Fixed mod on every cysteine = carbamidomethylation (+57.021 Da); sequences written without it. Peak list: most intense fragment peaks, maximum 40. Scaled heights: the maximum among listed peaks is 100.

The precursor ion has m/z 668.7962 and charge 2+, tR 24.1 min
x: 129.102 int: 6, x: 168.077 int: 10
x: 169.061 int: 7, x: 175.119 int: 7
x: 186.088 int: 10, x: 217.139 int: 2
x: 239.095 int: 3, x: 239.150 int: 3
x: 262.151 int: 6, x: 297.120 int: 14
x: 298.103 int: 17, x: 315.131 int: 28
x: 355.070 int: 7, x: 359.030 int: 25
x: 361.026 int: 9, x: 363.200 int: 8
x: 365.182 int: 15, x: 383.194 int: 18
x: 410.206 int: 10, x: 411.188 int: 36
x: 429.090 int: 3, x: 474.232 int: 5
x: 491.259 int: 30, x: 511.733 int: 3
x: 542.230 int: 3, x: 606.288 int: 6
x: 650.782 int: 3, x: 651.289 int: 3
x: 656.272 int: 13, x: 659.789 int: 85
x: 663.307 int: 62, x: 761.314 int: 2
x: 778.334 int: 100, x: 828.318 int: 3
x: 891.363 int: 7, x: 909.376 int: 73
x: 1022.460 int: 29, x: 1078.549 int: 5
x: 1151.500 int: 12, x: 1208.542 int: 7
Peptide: QGELMDGDQTSR - confident
Elemental formula: C51H85N17O23S
Calculated monoisotopic mass: 1335.5725 Da
Share of listed intensity explained: 84%
Bonds covered: 10 of 11
Protein match: E3 ubiquitin-protein ligase RNF34 (RNF34, Q969K3)
Residues: 194-205
Precursor neutral mass: 1335.578 Da
Peak labels:
175.119: y1 +R
262.151: y2 +S
363.200: y3 +T
491.259: y4 +Q
606.288: y5 +D
663.307: y6 +G
778.334: y7 +D
909.376: y8 +M
1022.460: y9 +L
511.733: y9++
1151.500: y10 +E
186.088: b2 +QG
315.131: b3 +E
474.232: y4-NH3
761.314: y7-NH3
891.363: y8-H2O
168.077: b2-H2O
169.061: b2-NH3
297.120: b3-H2O
298.103: b3-NH3
410.206: b4-H2O
411.188: b4-NH3
542.230: b5-NH3
656.272: b6-H2O
828.318: b8-H2O
659.789: precursor-H2O++

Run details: The sample was prepared from Homo sapiens. Fragmentation was done with HCD.